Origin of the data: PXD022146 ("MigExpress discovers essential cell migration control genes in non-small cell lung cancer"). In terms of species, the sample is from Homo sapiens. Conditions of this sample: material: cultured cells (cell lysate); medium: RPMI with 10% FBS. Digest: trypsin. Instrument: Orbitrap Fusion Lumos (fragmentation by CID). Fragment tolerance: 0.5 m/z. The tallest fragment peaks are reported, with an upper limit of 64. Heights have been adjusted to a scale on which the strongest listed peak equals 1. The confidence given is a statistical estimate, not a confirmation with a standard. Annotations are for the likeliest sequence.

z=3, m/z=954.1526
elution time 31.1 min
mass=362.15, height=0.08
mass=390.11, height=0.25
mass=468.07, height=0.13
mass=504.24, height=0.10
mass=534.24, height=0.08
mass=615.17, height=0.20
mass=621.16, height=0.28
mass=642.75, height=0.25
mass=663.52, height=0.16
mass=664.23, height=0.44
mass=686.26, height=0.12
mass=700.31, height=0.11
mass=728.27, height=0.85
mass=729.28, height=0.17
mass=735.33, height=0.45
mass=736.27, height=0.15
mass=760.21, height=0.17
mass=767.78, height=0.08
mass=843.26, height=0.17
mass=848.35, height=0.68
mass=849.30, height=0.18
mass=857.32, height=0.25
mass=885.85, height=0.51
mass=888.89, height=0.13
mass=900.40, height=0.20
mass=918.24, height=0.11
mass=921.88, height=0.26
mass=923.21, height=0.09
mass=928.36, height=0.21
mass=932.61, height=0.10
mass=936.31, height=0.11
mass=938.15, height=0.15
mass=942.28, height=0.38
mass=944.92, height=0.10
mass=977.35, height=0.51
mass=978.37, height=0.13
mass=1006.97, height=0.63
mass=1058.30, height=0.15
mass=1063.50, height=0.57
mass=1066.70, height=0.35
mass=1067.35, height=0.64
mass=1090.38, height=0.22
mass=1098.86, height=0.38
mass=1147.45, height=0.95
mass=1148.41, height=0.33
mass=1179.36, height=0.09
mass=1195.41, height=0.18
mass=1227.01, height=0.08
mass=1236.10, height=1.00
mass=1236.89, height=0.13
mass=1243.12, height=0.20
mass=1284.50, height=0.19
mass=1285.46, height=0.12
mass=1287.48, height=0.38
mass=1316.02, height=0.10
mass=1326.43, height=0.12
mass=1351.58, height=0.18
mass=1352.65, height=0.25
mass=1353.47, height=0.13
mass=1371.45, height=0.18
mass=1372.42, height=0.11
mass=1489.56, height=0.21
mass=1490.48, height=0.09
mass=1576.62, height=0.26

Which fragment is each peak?
ion	m/z
y2	504.24
y3	664.23
y4	735.33
y5	848.35
y6	977.35
y8	1147.45
y9	1284.50
y9(2+)	642.75
y10	1371.45
y10(2+)	686.26
y11(2+)	767.78
y18(2+)	1066.70
y21(2+)	1236.10
b1	390.11
b3	615.17
b4	728.27
b10	1195.41
b11	1326.43
b12	1489.56
b13	1576.62
b14(2+)	857.32
b15(2+)	885.85
b16(2+)	942.28
b17(2+)	1006.97
b18(2+)	1063.50
b19(2+)	1098.86
b21(2+)	1243.12
y21-H2O(2+)	1227.01
a1	362.15
a4	700.31
b4 iso1	729.28
y4 iso1	736.27
y5 iso1	849.30
y8 iso1	1148.41
y9 iso1	1285.46
y10 iso1	1372.42
b12 iso1	1490.48

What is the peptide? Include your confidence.
[TMT6plex]-C[Carbamidomethyl]PQLPGGGAQMYSHGIELAC[Carbamidomethyl]QK[TMT6plex]
Certainty: 99%

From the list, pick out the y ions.
y2, y3, y4, y5, y6, y8, y9, y10, y11, y18 and y21.

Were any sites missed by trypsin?
None were missed.

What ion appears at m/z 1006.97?
That peak, m/z 1006.97, is b17(2+): the first 17 residues (CPQLPGGGAQMYSHGIE), charge 2+.